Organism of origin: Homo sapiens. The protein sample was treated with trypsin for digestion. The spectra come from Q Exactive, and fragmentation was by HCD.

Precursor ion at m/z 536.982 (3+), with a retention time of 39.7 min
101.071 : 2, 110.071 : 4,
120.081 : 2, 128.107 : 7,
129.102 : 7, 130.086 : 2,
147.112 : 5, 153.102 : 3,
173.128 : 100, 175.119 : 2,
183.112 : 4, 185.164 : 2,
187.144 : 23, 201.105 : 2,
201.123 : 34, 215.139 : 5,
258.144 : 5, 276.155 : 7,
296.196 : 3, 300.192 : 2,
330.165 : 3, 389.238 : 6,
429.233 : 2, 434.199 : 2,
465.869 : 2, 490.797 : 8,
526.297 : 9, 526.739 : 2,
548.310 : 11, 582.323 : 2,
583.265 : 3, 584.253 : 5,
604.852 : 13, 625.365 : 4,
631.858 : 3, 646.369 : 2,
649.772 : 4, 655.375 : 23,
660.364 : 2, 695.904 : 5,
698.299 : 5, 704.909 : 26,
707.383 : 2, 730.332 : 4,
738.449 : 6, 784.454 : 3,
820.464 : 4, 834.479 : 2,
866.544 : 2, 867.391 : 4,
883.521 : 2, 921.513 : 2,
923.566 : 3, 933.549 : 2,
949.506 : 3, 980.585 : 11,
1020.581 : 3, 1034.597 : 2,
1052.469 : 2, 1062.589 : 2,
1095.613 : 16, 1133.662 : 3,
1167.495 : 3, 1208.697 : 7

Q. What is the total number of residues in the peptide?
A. Number of residues: 15.

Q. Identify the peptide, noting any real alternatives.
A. {"SIVTLDGGKLVHLQ[+0.9840]K": 0.99}

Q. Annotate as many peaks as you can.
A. y(1) = 147.11 | y(2) = 276.16 | y(3) = 389.24 | y(4) = 526.30 | y(5) = 625.37 | y(6) = 738.45 | y(7) = 866.54 | y(8) = 923.57 | y(9) = 980.59 | y(9)++ = 490.80 | y(10) = 1095.61 | y(10)++ = 548.31 | y(11) = 1208.70 | y(11)++ = 604.85 | y(12)++ = 655.38 | y(13)++ = 704.91 | b(2) = 201.12 | b(3) = 300.19 | y(1)-H2O = 129.10 | y(1)-NH3 = 130.09 | y(2)-H2O = 258.14 | y(12)-H2O++ = 646.37 | y(13)-H2O++ = 695.90 | b(2)-H2O = 183.11 | a(2) = 173.13 | int TL-CO = 187.14 | int TL = 215.14 | int TLD = 330.17 | int VTLD = 429.23 | imm(H) = 110.07